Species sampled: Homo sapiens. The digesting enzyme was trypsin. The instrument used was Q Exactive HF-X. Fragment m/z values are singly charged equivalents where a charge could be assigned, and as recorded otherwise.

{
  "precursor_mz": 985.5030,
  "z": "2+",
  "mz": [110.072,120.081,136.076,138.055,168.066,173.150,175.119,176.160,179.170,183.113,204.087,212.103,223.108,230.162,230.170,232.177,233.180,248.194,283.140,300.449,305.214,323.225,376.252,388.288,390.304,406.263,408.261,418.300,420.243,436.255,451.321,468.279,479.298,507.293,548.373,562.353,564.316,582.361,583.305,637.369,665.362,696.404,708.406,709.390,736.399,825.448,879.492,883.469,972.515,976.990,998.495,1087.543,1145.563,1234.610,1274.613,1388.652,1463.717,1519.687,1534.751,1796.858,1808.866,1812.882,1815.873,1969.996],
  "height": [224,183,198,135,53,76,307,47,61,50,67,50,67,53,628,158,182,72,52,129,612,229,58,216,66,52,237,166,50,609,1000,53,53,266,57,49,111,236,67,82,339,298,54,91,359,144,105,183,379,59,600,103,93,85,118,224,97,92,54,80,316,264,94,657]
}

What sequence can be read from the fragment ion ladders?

The precursor ion at m/z 985.5030 carries charge 2+, so its neutral mass is 1968.991 Da.

y series (read from the C-terminus; start 19.018, water plus a proton):
y1 451.321: +432.303 = K(+304.21)
y2 582.361: +131.040 = M
y3 696.404: +114.043 = N
y4 825.448: +129.044 = E
y5 972.515: +147.067 = F
y6 1087.543: +115.028 = D
y7 1234.610: +147.067 = F
y? 1463.717: +229.107 = a gap that fits Q + T (order open)
y? 1534.751: +71.034 = A
Difference between MH+ and the last y ion: 435.25 = M with the terminal +304.21

b fragments, read from the N-terminus, starting with one proton (1.007):
b1 436.255: +435.248 = M with the terminal +304.21
b2 507.293: +71.038 = A
b3 564.316: +57.023 = G
b4 665.362: +101.046 = T
b5 736.399: +71.037 = A
b6 883.469: +147.070 = F
b7 998.495: +115.026 = D
b8 1145.563: +147.068 = F
b9 1274.613: +129.050 = E
b10 1388.652: +114.039 = N
b11 1519.687: +131.035 = M
(MH+ - H2O) less the final b ion: 432.30 = K(+304.21)

Result: [TMTpro]-MAGTAFDFENMK[TMTpro], 1968.993 Da (calculated).

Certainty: 0.99
Ions assigned: [(120.081, "Imm-F"), (305.214, "cleaved tag"), (408.261, "a1"), (436.255, "b1"), (451.321, "y1"), (479.298, "a2"), (507.293, "b2"), (564.316, "b3"), (582.361, "y2"), (637.369, "a4"), (665.362, "b4"), (696.404, "y3"), (708.406, "a5"), (736.399, "b5"), (825.448, "y4"), (883.469, "b6"), (972.515, "y5"), (976.990, "p-NH3^2"), (998.495, "b7"), (1087.543, "y6"), (1145.563, "b8"), (1234.610, "y7"), (1274.613, "b9"), (1388.652, "b10"), (1463.717, "y10"), (1519.687, "b11"), (1534.751, "y11"), (1969.996, "p")]